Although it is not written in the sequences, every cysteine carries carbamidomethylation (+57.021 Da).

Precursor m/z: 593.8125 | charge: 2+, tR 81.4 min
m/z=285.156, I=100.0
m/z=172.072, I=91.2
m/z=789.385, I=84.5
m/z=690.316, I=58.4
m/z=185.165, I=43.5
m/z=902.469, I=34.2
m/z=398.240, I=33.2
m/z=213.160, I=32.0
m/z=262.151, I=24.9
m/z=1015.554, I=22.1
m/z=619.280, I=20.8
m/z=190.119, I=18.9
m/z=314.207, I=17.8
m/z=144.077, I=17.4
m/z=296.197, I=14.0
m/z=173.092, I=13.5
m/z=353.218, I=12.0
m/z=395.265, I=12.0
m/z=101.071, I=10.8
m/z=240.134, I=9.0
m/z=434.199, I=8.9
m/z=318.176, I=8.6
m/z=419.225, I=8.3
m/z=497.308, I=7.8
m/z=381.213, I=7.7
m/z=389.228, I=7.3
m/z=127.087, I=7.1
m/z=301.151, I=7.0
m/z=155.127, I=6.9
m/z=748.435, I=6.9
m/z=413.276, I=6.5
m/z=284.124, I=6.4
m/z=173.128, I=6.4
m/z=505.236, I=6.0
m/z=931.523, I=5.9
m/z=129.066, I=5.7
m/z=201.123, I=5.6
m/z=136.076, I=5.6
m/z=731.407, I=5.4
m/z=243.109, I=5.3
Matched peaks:
101.071	imm. Q
129.066	internal-AG
144.077	a1
172.072	b1
185.165	internal-IV-CO
213.160	internal-IV
243.109	internal-NAG
262.151	y2
285.156	b2
381.213	b3-NH3
398.240	b3
434.199	y4
497.308	b4
505.236	y5
619.280	y6
690.316	y7
789.385	y8
902.469	y9
1015.554	y10
Interpretation: (carb)-QLIVANAGDSR, 99%
Modified residues: carbamylation on the N-terminus
Chemical formula: C48H83N17O18
Theoretical neutral mass: 1185.6102 Da
Error: +0.2 ppm
Matched intensity: 76%
From protein: Protein phosphatase 1G (PPM1G, O15355)
Organism: Homo sapiens
Observed mass: 1185.610 Da

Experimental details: This one is from Homo sapiens. Recorded for this sample: material: cells; strain: 143B.TK- and its rho0 derivative (mixed); method: SILAC labelling, Q Exactive; silac mix: rho0 cells versus parental 143B.TK- cells. The proteins had been digested by trypsin. Fragmentation | HCD.